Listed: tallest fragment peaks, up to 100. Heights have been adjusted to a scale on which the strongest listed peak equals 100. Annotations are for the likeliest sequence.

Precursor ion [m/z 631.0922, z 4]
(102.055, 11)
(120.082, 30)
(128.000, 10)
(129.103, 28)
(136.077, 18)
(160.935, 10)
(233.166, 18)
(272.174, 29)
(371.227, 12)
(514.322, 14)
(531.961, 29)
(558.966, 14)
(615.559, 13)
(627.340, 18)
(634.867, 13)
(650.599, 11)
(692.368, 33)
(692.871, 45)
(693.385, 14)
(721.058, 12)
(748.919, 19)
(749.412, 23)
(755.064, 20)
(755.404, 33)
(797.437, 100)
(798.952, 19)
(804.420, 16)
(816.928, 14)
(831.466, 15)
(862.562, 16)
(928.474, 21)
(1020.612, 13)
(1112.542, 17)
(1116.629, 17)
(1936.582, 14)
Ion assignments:
  272.174 y2+
  692.368 y11++
  748.919 y12++
  797.437 y13++
  531.961 y13+++
  514.322 b4+
  928.474 b8+
  102.055 imm E
  692.871 y11++ isotope
Candidates, best first:
#1 LRLMDQGNPLDLLERELNEPR | 90%
Calculated monoisotopic mass: 2520.3119 Da
Mass error: +11.0 ppm
Matched intensity: 40%
Bonds covered: 5 of 20
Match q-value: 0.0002
Protein: Selenocysteine-specific elongation factor (DEACI_0437, A0A8S0W1S3)
Position in protein: 374-394
Organism: Acididesulfobacillus acetoxydans
Observed mass: 2520.340 Da
Residues whose order the peaks leave open: L1-M4, D5-N8, D11-E19, P20-R21

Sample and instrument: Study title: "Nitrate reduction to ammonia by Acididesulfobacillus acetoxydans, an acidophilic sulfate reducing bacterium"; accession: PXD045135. Sample origin: Acididesulfobacillus acetoxydans. The sample: strain: DSM 29876; material: cells; medium: anoxic basal medium with glycerol and yeast extract; time: mid-exponential phase; treatment: nitrate as electron acceptor (20 mM nitrate). Cleaved with trypsin. Note that the data were acquired on Orbitrap Exploris 480 with HCD fragmentation.